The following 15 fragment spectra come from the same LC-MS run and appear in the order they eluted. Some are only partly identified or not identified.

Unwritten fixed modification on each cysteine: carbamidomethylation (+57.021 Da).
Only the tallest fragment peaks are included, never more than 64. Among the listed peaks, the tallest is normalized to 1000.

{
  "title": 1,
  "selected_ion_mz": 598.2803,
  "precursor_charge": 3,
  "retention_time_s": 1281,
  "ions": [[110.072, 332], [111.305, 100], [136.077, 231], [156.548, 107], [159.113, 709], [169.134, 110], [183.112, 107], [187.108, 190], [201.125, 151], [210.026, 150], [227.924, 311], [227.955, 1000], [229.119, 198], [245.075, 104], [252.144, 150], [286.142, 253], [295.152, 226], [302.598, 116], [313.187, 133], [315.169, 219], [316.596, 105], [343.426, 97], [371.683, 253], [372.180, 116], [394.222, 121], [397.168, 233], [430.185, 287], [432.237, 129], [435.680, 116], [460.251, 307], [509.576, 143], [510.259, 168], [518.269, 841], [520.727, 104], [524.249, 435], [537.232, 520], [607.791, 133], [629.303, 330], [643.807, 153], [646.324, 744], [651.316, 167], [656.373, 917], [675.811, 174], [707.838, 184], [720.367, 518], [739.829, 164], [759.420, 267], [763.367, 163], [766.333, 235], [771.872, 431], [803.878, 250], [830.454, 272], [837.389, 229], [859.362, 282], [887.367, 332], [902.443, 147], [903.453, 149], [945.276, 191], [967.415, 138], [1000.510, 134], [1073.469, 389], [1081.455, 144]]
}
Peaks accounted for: H immonium at 110.072; a2+ at 159.113; b2+ at 187.108; b3+ at 315.169; b8++ at 430.185; y4-CH4SO+ at 460.251; y4+ at 524.249; b10++ at 537.232; y12-CH4SO++ at 643.807; b6+ at 651.316; y6-CH4SO+ at 656.373; y12++ at 675.811; y13-CH4SO++ at 707.838; y6+ at 720.367; y13++ at 739.829; y14++ at 803.878; b8+ at 859.362; b10+ at 1073.469
Possible identities:
1. SVQQHAGEVDPVTTM[+15.9949]R plus a sodium ion in place of a proton (+21.982 Da), site not determined, probability 40%
Precursor neutral mass: 1791.819 Da

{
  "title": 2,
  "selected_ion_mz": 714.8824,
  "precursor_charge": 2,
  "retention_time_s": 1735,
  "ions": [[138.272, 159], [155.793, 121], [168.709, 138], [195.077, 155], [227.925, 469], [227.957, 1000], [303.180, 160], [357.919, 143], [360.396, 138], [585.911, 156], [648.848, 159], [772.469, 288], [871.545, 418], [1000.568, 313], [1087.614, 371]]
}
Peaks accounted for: y3+ at 303.180; y12-NH3++ at 648.848; y7+ at 772.469; y8+ at 871.545; y9+ at 1000.568; y10+ at 1087.614
Possible identities:
1. GGPESEVEIVKGAR via the M+1 peak, probability 90%
From protein: Pyruvate kinase (Pklr, A0AAX6SAD4)
Precursor neutral mass: 1427.750 Da (M+1 peak)
Order taken from the database: G1-E4, E8-K11, G12-R14

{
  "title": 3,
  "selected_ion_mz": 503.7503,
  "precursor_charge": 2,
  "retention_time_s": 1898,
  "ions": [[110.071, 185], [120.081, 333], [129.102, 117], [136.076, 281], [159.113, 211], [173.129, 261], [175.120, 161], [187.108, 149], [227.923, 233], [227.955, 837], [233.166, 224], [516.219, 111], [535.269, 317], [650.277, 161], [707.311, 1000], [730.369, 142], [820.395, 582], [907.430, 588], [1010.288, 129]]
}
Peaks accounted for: a2+ at 159.113; y1+ at 175.120; b2+ at 187.108; y4+ at 535.269; y6+ at 707.311; y7+ at 820.395; y8+ at 907.430
Possible identities:
1. VSLGDAW[+15.9949]SR, probability 70%
Precursor neutral mass: 1005.486 Da

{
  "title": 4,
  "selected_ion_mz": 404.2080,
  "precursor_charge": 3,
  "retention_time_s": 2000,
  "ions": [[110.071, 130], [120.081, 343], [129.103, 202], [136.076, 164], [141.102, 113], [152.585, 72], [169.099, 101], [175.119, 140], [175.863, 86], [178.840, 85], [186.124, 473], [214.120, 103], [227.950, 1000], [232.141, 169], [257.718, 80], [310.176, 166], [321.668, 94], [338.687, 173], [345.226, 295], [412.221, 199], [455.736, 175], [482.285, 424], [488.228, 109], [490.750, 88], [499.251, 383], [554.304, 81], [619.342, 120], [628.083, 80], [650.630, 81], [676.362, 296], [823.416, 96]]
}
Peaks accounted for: H immonium at 110.071; F immonium at 120.081; y1+ at 175.119; a2+ at 186.124; b2+ at 214.120; y2+ at 232.141; y5++ at 310.176; y6++ at 338.687; y3+ at 345.226; y7++ at 412.221; y8++ at 455.736; y4+ at 482.285; y9++ at 499.251; y5+ at 619.342; y6+ at 676.362
Possible identities:
1. NVSSFGHHLGR, probability 99%
Mass error: +1.5 ppm
Precursor neutral mass: 1209.602 Da
Peptide ends: one end was not made by the enzyme
Order taken from the database: N1-V2

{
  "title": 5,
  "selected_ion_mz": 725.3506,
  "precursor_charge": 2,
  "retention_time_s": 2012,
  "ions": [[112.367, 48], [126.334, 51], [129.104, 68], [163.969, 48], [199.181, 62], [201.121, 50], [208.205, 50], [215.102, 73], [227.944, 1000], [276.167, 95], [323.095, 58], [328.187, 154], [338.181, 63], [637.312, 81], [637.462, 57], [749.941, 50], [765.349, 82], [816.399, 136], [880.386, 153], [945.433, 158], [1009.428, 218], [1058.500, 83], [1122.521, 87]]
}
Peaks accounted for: b2+ at 215.102; y2+ at 276.167; b3+ at 328.187; y6+ at 765.349; y7+ at 880.386; y8-CH4SO+ at 945.433; y8+ at 1009.428; y9+ at 1122.521
Possible identities:
1. VDILEN[+0.9840]QVM[+15.9949]DTR, probability 85%
2. VDILENQ[+0.9840]VM[+15.9949]DTR, probability 10%
The doubt is over which residue is modified.
Mass error: +3.4 ppm
From protein: Glutathione S-transferase (LOC101705794, A0AAX6PK27)
Precursor neutral mass: 1448.687 Da
Order taken from the database: V1-D2, Q7-D10, T11-R12

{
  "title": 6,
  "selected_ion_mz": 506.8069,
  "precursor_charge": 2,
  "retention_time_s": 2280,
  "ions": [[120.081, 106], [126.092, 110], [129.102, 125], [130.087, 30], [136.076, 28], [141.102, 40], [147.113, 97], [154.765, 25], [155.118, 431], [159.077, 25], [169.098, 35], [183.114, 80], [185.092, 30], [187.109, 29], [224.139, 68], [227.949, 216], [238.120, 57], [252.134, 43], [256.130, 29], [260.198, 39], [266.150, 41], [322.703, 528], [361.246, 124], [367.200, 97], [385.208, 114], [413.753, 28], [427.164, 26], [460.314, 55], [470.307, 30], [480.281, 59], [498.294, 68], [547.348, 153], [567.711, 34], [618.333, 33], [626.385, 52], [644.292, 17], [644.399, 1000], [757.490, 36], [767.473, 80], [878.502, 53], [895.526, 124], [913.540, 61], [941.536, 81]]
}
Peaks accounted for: y1-H2O+ at 129.102; y1-NH3+ at 130.087; y1+ at 147.113; internal-S[-18.0106]L-CO at 155.118; b2-H2O+ at 169.098; internal-S[-18.0106]L at 183.114; internal-PS at 185.092; b2+ at 187.109; b3-H2O+ at 238.120; b3+ at 256.130; y2+ at 260.198; y6++ at 322.703; y3+ at 361.246; internal-SS[-18.0106]LP at 367.200; internal-PSVT at 385.208; y8++ at 413.753; y4+ at 460.314; precursor-NH3++ at 498.294; y5+ at 547.348; y6-H2O+ at 626.385; y6+ at 644.399; y7+ at 757.490; y9-H2O+ at 895.526; y9+ at 913.540
Possible identities:
1. VSS[-18.0106]LPSVTLK, probability 80%
2. VS[-18.0106]SLPSVTLK, probability 5%
The doubt is over which residue is modified.
Precursor neutral mass: 1011.599 Da

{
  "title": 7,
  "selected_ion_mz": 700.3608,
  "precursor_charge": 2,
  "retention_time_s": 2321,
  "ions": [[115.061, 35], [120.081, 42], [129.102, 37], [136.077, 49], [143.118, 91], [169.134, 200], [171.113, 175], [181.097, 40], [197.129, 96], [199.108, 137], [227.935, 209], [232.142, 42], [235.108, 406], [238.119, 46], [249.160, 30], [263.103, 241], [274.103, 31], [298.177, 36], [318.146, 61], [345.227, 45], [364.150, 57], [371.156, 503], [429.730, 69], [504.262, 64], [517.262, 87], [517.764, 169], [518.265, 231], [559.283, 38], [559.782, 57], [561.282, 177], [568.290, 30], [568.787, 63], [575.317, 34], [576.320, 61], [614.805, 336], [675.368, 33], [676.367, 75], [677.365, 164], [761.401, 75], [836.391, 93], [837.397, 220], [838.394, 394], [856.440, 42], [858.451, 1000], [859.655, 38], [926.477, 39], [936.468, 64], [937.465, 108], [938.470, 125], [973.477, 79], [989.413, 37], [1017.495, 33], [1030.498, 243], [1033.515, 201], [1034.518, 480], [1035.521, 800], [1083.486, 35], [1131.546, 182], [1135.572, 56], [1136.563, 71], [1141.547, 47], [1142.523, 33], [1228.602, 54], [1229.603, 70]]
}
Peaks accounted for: a2+ at 143.118; b2+ at 171.113; internal-TGD at 274.103; internal-PSL at 298.177; internal-PTGD at 371.156; y8++ at 429.730; y4+ at 504.262; y5+ at 561.282; y12++ at 614.805; y7+ at 761.401; y8+ at 858.451; y9+ at 973.477; y10+ at 1030.498; y11+ at 1131.546; y12+ at 1228.602; y12+ iso1 at 1229.603
Possible identities:
1. GLPTGDPSLGPMTR via the M+1 peak, probability 99%
Precursor neutral mass: 1398.707 Da (M+1 peak)
Order taken from the database: G1-L2, S8-L9, P11-R14

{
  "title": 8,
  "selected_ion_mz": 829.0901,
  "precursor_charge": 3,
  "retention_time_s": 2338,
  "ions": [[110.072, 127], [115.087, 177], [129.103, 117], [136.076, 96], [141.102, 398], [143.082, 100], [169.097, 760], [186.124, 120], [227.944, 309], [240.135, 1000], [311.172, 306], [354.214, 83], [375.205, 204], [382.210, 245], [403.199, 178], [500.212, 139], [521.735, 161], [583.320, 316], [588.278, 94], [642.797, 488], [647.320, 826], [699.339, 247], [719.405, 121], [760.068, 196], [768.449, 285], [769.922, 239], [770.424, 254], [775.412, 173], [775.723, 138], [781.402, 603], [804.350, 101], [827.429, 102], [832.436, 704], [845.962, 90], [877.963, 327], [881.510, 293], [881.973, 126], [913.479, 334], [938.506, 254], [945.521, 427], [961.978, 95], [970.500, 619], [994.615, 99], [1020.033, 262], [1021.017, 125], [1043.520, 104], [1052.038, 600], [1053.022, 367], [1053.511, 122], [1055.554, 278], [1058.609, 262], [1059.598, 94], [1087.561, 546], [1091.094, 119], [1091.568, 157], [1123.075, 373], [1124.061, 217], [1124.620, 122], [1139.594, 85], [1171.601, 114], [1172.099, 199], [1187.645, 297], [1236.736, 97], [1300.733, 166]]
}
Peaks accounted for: H immonium at 110.072; a2+ at 115.087; Y immonium at 136.076; internal-AP-CO at 141.102; b2+ at 143.082; internal-AP at 169.097; internal-GK at 186.124; b3+ at 240.135; b4+ at 311.172; a5+ at 354.214; b5+ at 382.210; internal-PAAY at 403.199; y5-CH4SO+ at 583.320; internal-PAAYNA at 588.278; y5+ at 647.320; y12++ at 719.405; y13++ at 769.922; y13++ iso1 at 770.424; y6+ at 775.412; y21+++ at 781.402; y14++ at 827.429; y7+ at 832.436; y15-CH4SO++ at 845.962; y15++ at 877.963; y16++ at 913.479; y17-CH4SO++ at 938.506; y8+ at 945.521; y17-NH3++ at 961.978; y17++ at 970.500; y18-CH4SO++ at 1020.033; y18-NH3++ at 1043.520; y18++ at 1052.038; y19-CH4SO++ at 1055.554; y9+ at 1058.609; y19++ at 1087.561; y20++ at 1123.075; y21-CH4SO++ at 1139.594; y21++ at 1171.601; y21++ iso1 at 1172.099; y10+ at 1187.645; y11-CH4SO+ at 1236.736; y11+ at 1300.733
Possible identities:
1. AAPAAYNATDTHLEILGKPVM[+15.9949]ER via the M+1 peak, probability 98%
Precursor neutral mass: 2484.248 Da (M+1 peak)
Order taken from the database: P19-R23

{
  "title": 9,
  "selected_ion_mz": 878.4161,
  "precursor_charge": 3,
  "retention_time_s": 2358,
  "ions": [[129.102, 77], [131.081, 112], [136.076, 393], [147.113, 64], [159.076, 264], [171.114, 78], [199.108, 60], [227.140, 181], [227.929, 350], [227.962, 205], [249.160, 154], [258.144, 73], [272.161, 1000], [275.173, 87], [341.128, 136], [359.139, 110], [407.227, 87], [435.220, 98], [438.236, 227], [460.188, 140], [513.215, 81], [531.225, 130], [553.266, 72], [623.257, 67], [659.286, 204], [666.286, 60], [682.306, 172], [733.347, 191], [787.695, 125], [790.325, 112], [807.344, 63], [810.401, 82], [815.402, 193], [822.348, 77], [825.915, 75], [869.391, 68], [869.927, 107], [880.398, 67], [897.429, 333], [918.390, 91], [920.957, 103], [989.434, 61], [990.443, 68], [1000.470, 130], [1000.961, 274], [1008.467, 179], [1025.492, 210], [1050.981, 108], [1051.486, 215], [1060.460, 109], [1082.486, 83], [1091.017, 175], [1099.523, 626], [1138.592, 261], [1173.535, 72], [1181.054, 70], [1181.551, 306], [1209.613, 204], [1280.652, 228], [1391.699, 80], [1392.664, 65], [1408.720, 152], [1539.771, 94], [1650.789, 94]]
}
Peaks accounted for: y1-H2O+ at 129.102; a2+ at 131.081; Y immonium at 136.076; y1+ at 147.113; b2+ at 159.076; internal-PT-CO at 171.114; internal-PT at 199.108; y2-NH3+ at 258.144; b3+ at 272.161; y2+ at 275.173; internal-PTC-H2O at 341.128; internal-PTC at 359.139; a4+ at 407.227; b4+ at 435.220; y3+ at 438.236; internal-PTCT at 460.188; internal-PTCTA at 531.225; y4+ at 553.266; internal-PTCTAQ at 659.286; y5+ at 682.306; y6+ at 810.401; y15++ at 869.927; y7-NH3+ at 880.398; y7+ at 897.429; y17++ at 1000.470; y8-NH3+ at 1008.467; y8+ at 1025.492; y18++ at 1050.981; y18++ iso1 at 1051.486; y19-NH3++ at 1091.017; y19++ at 1099.523; y9+ at 1138.592; y20++ at 1181.054; y20++ iso1 at 1181.551; y10+ at 1209.613; y11+ at 1280.652; y12-NH3+ at 1391.699; y12+ at 1408.720; y13+ at 1539.771; y14-NH3+ at 1650.789
Possible identities:
1. SAIYPTCTAQMQAALQSKEDYQK via the M+1 peak, probability 90%
Precursor neutral mass: 2632.226 Da (M+1 peak)
Order taken from the database: S1-A2, C7-T8, A9-Q10

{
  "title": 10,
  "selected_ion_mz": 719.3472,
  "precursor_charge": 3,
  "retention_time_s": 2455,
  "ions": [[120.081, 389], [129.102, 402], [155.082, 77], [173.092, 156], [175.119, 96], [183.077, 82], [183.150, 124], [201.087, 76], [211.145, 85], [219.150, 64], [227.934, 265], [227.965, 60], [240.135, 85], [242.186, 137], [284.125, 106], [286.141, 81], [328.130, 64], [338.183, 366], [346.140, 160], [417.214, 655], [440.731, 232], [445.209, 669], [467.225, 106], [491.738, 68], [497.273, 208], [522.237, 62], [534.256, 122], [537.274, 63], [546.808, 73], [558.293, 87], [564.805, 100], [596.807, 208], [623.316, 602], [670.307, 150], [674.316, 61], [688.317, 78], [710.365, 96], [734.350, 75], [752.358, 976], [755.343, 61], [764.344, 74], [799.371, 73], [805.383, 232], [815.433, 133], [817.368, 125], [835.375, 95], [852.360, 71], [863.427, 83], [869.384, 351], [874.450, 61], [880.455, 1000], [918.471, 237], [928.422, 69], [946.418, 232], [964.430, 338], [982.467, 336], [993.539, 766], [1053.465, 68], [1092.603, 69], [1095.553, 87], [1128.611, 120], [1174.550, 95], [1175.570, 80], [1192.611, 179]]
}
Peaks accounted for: F immonium at 120.081; y1-H2O+ at 129.102; a2+ at 173.092; b2-H2O+ at 183.077; b2+ at 201.087; b3-H2O+ at 284.125; y7++ at 491.738; b9-H2O++ at 522.237; internal-EKEF at 534.256; y4+ at 537.274; y9-CH4SO++ at 564.805; y9++ at 596.807; b6-H2O+ at 670.307; b6+ at 688.317; y5+ at 755.343; y12++ at 799.371; y6-CH4SO+ at 805.383; b7-H2O+ at 817.368; b7+ at 835.375; y6-NH3+ at 852.360; y13++ at 863.427; y6+ at 869.384; y7-CH4SO+ at 918.471; b8-H2O+ at 946.418; b8+ at 964.430; y7+ at 982.467; y8+ at 1095.553; y9-CH4SO+ at 1128.611; b10+ at 1174.550; y9-NH3+ at 1175.570; y9+ at 1192.611
Possible identities:
1. EATEKEFEPLLNW[+31.9898]M[+15.9949]KDK, probability 90%
Mass error: +2.5 ppm
Precursor neutral mass: 2155.020 Da
Order taken from the database: E1-A2, T3-E4, M14-K17

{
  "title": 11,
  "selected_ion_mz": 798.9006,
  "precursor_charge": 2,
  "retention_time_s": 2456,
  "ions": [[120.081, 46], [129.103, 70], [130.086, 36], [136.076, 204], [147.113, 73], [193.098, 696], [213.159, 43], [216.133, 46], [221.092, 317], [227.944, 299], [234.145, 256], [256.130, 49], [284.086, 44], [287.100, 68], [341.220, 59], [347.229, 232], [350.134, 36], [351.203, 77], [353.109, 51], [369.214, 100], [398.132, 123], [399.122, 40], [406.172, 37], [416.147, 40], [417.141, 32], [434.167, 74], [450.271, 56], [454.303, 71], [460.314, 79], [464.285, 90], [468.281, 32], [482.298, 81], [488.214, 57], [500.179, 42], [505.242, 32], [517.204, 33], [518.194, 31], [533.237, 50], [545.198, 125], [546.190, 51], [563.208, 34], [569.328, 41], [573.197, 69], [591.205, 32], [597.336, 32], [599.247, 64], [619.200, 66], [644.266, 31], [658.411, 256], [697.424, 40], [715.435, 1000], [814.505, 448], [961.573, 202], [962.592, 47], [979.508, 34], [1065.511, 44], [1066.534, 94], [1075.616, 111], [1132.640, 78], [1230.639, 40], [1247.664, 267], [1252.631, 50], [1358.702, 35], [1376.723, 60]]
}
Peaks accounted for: F immonium at 120.081; y1-H2O+ at 129.103; y1-NH3+ at 130.086; Y immonium at 136.076; y1+ at 147.113; a2+ at 193.098; y2-H2O+ at 216.133; b2+ at 221.092; y2+ at 234.145; internal-GPT at 256.130; internal-N[+0.9840]GN at 287.100; y3+ at 347.229; b3+ at 350.134; internal-GPTI at 369.214; internal-N[+0.9840]GNF at 434.167; y4+ at 460.314; b6-NH3+ at 619.200; y6+ at 658.411; y7-H2O+ at 697.424; y7+ at 715.435; y8+ at 814.505; y9+ at 961.573; y10+ at 1075.616; y11+ at 1132.640; y12-NH3+ at 1230.639; y12+ at 1247.664; y13-H2O+ at 1358.702
Possible identities:
1. GYEN[+0.9840]GNFVGPTIISK, probability 99%
Mass error: +2.2 ppm
Precursor neutral mass: 1595.787 Da
Order taken from the database: G1-Y2, P10-T11

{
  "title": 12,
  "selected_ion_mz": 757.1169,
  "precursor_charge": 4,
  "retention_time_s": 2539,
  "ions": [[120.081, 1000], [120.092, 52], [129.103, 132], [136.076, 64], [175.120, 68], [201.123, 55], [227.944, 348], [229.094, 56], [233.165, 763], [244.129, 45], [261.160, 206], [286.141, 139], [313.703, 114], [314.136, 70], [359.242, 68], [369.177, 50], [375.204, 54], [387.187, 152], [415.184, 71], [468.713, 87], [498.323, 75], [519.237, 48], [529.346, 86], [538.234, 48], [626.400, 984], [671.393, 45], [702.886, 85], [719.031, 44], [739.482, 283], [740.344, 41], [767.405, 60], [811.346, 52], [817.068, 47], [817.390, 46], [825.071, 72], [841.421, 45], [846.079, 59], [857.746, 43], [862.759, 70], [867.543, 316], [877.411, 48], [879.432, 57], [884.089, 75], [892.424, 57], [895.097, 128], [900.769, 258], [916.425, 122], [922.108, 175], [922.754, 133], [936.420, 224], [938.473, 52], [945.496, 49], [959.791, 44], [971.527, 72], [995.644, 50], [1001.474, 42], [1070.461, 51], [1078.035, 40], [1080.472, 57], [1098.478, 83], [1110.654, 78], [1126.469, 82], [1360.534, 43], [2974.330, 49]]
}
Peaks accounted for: F immonium at 120.081; y1+ at 175.120; a2+ at 233.165; internal-DK at 244.129; b2+ at 261.160; y6++ at 313.703; y3+ at 359.242; b3+ at 375.204; y5+ at 529.346; y6+ at 626.400; y7+ at 739.482; y22+++ at 884.089; y23+++ at 922.108; y24+++ at 959.791
Possible identities:
1. FLNN[+0.9840]STEHQCM[+15.9949]QEFMDKKLPGIIAR via the M+1 peak, probability 50%
2. FLNNSTEHQ[+0.9840]CM[+15.9949]QEFMDKKLPGIIAR via the M+1 peak, probability 15%
3. FLNNSTEHQCM[+15.9949]Q[+0.9840]EFMDKKLPGIIAR via the M+1 peak, probability 15%
4. FLN[+0.9840]NSTEHQCM[+15.9949]QEFMDKKLPGIIAR via the M+1 peak, probability 5%
From protein: Histamine N-methyltransferase (Hnmt, Q91VF2)
Precursor neutral mass: 3024.438 Da (M+1 peak)

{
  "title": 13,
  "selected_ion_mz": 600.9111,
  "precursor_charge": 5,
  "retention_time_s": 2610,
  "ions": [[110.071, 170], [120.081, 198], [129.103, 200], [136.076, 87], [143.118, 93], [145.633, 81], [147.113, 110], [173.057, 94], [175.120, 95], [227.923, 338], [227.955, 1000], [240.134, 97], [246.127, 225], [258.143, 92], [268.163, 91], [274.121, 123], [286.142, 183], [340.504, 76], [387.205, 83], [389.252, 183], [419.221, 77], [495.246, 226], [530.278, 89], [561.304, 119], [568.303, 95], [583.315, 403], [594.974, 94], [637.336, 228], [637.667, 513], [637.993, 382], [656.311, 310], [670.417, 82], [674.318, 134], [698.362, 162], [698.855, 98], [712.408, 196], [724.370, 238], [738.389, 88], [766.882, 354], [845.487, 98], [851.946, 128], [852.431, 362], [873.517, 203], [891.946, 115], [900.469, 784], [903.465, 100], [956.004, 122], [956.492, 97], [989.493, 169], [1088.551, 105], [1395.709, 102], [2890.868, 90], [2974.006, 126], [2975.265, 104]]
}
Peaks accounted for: H immonium at 110.071; Y immonium at 136.076; internal-DG at 173.057; y1+ at 175.120; a2+ at 246.127; b2+ at 274.121; internal-IDG at 286.142; b3+ at 387.205; y3+ at 389.252; y8++ at 495.246; y5+ at 561.304; y15+++ at 568.303; b18+++ at 637.993; b6-H2O+ at 656.311; b6+ at 674.318; y12++ at 698.362; y6+ at 724.370; y20+++ at 738.389; y13++ at 766.882; y15++ at 851.946; y7+ at 852.431; y16-NH3++ at 891.946; y16++ at 900.469; b18++ at 956.492; y8+ at 989.493; y9+ at 1088.551; y12+ at 1395.709
Possible identities:
1. CLIEGTIDGLQPGLHGLHVHQYGDLTR via the M+1 peak, probability 99%
From protein: Copper chaperone for superoxide dismutase (CCS, G5BWZ0)
Precursor neutral mass: 2999.519 Da (M+1 peak)
Order taken from the database: C1-L2, E4-T6, D8-Q11, G13-L14, G16-H18, G23-D24, L25-T26

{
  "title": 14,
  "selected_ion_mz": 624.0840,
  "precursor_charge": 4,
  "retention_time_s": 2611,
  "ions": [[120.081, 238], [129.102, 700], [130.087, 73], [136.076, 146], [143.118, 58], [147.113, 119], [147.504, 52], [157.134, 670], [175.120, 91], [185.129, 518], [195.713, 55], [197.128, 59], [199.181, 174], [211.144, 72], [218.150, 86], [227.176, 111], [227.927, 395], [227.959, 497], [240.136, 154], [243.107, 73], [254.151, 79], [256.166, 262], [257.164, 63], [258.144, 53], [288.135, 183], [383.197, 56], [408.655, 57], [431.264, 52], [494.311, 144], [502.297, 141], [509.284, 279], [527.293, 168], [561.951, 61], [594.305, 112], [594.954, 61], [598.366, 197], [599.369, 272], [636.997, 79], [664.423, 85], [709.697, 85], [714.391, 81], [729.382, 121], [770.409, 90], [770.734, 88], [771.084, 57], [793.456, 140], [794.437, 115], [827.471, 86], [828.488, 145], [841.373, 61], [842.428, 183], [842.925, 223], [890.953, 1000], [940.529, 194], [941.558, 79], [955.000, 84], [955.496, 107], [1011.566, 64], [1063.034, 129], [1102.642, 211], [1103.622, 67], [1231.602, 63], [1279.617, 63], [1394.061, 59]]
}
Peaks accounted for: F immonium at 120.081; y1-H2O+ at 129.102; y1-NH3+ at 130.087; Y immonium at 136.076; y1+ at 147.113; a2+ at 157.134; b2+ at 185.129; y2+ at 218.150; internal-EK-H2O at 240.136; b3+ at 256.166; internal-EK at 258.144; y4+ at 431.264; y5+ at 502.297; y14+++ at 561.951; y15+++ at 594.305; y16+++ at 636.997; y12++ at 729.382; y20+++ at 770.409; y7+ at 793.456; y14++ at 842.428; y14++ iso1 at 842.925; y15++ at 890.953; y8+ at 940.529; y16++ at 955.000; y16++ iso1 at 955.496; y9+ at 1011.566; y18++ at 1063.034
Possible identities:
1. LAALSEKPPEIDW[+31.9898]AFYKANVAK, probability 85%
Mass error: +4.7 ppm
From protein: ATP synthase peripheral stalk subunit d, mitochondrial (ATP5H, G5BND2)
Precursor neutral mass: 2492.307 Da
Order taken from the database: L1-A2, S5-E6, P9-E10, I11-W13, Y16-K17, N19-V20

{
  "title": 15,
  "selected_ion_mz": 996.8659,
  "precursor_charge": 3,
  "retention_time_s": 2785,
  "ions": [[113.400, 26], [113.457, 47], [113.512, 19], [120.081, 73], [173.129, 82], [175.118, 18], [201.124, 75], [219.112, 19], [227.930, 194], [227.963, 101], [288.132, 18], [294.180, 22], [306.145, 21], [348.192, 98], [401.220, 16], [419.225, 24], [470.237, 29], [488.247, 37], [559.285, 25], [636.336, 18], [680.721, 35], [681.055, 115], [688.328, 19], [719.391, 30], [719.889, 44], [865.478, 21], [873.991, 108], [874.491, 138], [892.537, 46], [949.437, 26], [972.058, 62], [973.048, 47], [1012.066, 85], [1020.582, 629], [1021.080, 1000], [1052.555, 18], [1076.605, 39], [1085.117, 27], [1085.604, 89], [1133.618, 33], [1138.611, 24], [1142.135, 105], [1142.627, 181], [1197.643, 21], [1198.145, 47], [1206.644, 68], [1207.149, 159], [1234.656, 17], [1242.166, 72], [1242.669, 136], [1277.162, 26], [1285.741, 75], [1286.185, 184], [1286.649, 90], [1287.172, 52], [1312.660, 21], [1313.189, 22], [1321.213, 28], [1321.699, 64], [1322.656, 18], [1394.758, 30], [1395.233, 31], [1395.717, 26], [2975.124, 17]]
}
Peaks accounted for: F immonium at 120.081; a2+ at 173.129; y1+ at 175.118; b2+ at 201.124; internal-PPV at 294.180; internal-FAS at 306.145; b3+ at 348.192; b4-H2O+ at 401.220; b4+ at 419.225; b5-H2O+ at 488.247; b6-H2O+ at 559.285; b7-H2O+ at 688.328; y12++ at 719.391; y12++ iso1 at 719.889; y15-NH3++ at 865.478; y15++ at 873.991; y15++ iso1 at 874.491; y8+ at 892.537; b9+ at 949.437; y17++ at 972.058; y18-NH3++ at 1012.066; y18++ at 1020.582; y18++ iso1 at 1021.080; y19-NH3++ at 1076.605; y19++ at 1085.117; y20-NH3++ at 1133.618; y20++ at 1142.135; y20++ iso1 at 1142.627; y21-H2O++ at 1197.643; y21-NH3++ at 1198.145; y21++ at 1206.644; y21++ iso1 at 1207.149; y22++ at 1242.166; y22++ iso1 at 1242.669; y23-NH3++ at 1277.162; y24-NH3++ at 1312.660; y24++ at 1321.213
Possible identities:
1. SIFASAENEPPVPLVGNW[+31.9898]RPPQPLKGR, probability 85%
Mass error: +4.7 ppm
Precursor neutral mass: 2987.576 Da
Order taken from the database: S1-I2, P11-V12, P13-V15, G16-R19, P20-G26

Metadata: Organisms in this study: Mus musculus and Heterocephalus glaber. Recorded for this sample: extract: in-gel tryptic digest. Digestion protease: trypsin. Tandem mass spectra were obtained on Orbitrap Exploris 480 by means of HCD fragmentation.